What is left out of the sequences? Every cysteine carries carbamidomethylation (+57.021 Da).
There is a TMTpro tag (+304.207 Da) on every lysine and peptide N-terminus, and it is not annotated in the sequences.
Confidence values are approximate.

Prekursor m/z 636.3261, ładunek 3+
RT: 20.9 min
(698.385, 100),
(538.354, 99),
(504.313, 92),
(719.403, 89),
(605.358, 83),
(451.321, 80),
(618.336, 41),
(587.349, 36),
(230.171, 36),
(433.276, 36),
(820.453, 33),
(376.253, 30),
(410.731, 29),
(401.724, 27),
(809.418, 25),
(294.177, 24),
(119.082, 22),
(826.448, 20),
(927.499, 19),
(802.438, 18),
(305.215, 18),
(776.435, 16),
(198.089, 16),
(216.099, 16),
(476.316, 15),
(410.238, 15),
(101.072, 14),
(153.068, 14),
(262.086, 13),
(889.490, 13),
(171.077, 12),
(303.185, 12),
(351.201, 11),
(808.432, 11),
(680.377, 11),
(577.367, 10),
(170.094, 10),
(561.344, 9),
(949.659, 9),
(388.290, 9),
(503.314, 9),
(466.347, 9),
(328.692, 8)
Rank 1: AGATNTCTQCSK
Certainty: 0.99
Molecular formula: C64[13C]14H133N19[15N]4O27S2
Calculated monoisotopic mass: 1905.9534 Da
Precursor mass error: +1.6 ppm
Bonds covered: 11 of 11
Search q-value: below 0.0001
Neutral mass: 1905.956 Da
Matched peaks:
451.32 → y1
538.35 → y2
698.39 → y3
826.45 → y4
927.50 → y5
376.25 → b1
433.28 → b2
504.31 → b3
605.36 → b4
719.40 → b5
820.45 → b6
680.38 → y3-H2O
808.43 → y4-H2O
809.42 → y4-NH3
587.35 → b4-H2O
802.44 → b6-H2O
476.32 → a3
577.37 → a4
198.09 → internal TN-H2O
216.10 → internal TN
262.09 → internal TC
101.07 → imm Q
305.22 → whole tag

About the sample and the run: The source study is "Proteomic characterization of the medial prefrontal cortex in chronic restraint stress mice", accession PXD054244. The sample derives from Mus musculus. Experimental condition: material: medial prefrontal cortex. The protease here was trypsin. Mass spectrometer used: Orbitrap Fusion Lumos.